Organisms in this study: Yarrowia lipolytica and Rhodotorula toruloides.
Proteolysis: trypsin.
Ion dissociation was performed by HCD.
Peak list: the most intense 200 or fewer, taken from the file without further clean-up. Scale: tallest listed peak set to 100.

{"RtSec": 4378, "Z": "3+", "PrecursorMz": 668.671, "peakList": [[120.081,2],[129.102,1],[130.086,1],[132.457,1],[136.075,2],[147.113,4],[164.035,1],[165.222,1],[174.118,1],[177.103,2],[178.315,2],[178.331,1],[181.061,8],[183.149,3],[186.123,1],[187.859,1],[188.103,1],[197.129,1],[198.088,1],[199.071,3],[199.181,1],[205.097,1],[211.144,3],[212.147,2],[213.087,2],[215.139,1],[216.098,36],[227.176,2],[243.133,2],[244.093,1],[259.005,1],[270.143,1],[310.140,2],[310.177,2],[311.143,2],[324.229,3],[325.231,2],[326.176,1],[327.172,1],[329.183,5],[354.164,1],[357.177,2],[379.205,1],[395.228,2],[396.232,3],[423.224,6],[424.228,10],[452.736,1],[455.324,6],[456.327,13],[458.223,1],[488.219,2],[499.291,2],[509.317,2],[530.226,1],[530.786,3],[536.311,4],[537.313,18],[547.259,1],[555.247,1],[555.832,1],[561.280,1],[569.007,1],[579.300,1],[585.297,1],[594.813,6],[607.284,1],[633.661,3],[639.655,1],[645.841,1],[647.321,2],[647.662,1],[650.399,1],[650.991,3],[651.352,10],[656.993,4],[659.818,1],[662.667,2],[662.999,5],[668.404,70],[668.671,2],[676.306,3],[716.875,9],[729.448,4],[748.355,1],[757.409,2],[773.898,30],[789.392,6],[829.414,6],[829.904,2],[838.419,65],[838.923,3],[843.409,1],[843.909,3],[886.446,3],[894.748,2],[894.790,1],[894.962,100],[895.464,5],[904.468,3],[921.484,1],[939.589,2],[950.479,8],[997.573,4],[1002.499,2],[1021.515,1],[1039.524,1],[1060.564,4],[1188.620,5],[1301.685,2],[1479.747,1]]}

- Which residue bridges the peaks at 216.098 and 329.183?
  A difference of 113.085 is observed; it matches leucine or isoleucine (L/I), residue mass 113.084.

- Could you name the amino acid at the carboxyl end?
  Lysine, K.

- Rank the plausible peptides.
  SQIENMIQGVRYGFAYK (prob. 99%)

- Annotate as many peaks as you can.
  imm(F) at 120.08, y1-H2O at 129.10, y1-NH3 at 130.09, imm(Y) at 136.08, y1 at 147.11, internal GF-CO at 177.10, a2 at 188.10, b2-H2O at 198.09, b2-NH3 at 199.07, internal GF at 205.10, internal IE-CO at 215.14, b2 at 216.10, internal IE at 243.13, internal EN at 244.09, y2 at 310.18, b3 at 329.18, internal IEN at 357.18, y7++ at 452.74, b4 at 458.22, internal IENM at 488.22, y9++ at 530.79, b5-NH3 at 555.25, y5 at 585.30, y10++ at 594.81, y11++ at 651.35, prec-H2O+++ at 662.67, prec-NH3+++ at 663.00, prec+++ at 668.67, y12++ at 716.88, y13++ at 773.90, y14-H2O++ at 829.41, y14-NH3++ at 829.90, y14++ at 838.42, y14++ M+1 at 838.92, y15-NH3++ at 886.45, y15++ at 894.96, y15++ M+1 at 895.46, y7 at 904.47, y16-NH3++ at 950.48, y9 at 1060.56, y10 at 1188.62, y11 at 1301.69

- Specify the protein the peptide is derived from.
  RHTO0S04e12200g1_1 (RHTO0S_04e12200g, A0A061AX26, Rhodotorula toruloides), residues 81 to 97 (other genes whose proteins hold it: 3).

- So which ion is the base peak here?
  Peak m/z 894.962 -> y15++: the last 15 residues (IENMIQGVRYGFAYK), charge 2+.

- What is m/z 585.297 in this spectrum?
  m/z 585.297 is assigned as y5, that is, the last 5 residues (GFAYK), charge 1+.

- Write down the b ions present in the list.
  b2, b3 and b4.